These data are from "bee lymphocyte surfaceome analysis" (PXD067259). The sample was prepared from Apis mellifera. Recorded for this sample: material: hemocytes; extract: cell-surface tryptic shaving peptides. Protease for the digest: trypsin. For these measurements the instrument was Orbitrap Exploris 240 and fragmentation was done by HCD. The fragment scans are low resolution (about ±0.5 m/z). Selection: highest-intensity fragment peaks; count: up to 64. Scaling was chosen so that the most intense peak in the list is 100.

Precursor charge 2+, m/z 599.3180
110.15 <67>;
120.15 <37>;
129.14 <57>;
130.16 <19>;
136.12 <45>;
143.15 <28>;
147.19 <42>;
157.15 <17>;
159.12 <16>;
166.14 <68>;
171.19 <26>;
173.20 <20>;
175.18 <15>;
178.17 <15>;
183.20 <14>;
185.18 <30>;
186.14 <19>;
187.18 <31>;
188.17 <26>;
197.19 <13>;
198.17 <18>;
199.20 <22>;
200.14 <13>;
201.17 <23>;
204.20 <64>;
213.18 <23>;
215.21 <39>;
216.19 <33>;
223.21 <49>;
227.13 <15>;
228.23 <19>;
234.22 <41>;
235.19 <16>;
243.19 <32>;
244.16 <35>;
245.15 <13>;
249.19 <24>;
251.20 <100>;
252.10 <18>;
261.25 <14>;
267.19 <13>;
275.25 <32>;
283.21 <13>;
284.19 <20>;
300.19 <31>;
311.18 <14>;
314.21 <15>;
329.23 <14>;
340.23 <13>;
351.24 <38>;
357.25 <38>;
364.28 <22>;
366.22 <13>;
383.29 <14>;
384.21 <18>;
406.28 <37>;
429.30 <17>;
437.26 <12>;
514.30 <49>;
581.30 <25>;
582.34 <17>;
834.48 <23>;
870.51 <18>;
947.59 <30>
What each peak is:
147.19: y1
204.20: y2
275.25: y3
406.28: y4
834.48: y8
947.59: y9
251.20: b2
364.28: b3
129.14: y1-H2O
223.21: a2
110.15: imm. H
Proposed peptides: {"IHLDALEMAGK": "99%"}
Molecular formula: C52H88N14O16S; Monoisotopic mass: 1196.6223 Da; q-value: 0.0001; Protein: Nuclear pore complex protein Nup154 isoform X1 (LOC412721, A0A7M7IN56); Order taken from the database: I1-H2, D4-E7